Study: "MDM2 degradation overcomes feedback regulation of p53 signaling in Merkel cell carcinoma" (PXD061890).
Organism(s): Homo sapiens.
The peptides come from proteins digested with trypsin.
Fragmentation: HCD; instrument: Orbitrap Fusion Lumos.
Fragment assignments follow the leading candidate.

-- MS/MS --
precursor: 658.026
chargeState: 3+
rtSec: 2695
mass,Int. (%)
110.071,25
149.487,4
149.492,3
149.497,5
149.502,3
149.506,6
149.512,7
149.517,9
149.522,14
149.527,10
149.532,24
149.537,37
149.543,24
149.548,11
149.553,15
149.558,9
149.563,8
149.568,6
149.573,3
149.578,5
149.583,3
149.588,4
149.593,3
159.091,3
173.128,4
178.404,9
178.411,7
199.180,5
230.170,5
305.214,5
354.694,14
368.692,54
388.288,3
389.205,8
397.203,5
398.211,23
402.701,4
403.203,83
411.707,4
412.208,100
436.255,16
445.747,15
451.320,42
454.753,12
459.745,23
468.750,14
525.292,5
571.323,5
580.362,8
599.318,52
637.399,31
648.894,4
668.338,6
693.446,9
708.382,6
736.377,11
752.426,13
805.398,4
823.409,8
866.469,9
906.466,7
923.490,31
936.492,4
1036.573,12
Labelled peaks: 451.320 = y1+ | 637.399 = y2+ | 752.426 = y3+ | 866.469 = y4+ | 923.490 = y5+ | 1036.573 = y6+ | 436.255 = b1+ | 599.318 = b2+ | 736.377 = b3+ | 368.692 = b3++ | 823.409 = b4+ | 412.208 = b4++ | 936.492 = b5+ | 468.750 = b5++ | 525.292 = b6++ | 668.338 = b9++ | 906.466 = y5-NH3+ | 805.398 = b4-H2O+ | 403.203 = b4-H2O++ | 459.745 = b5-H2O++ | 571.323 = a2+ | 708.382 = a3+ | 110.071 = imm. H | 159.091 = imm. W | 305.214 = cleaved tag
Call: [+304.2071]-MYHSLLGNDWK[+304.2071]
Assignment confidence: 99%
Formula: C78[13C]14H140N18[15N]4O23S
Matched intensity: 62%
Bonds covered: 10 of 10
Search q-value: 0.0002
Taxon: Homo sapiens
Residues whose order the peaks leave open: none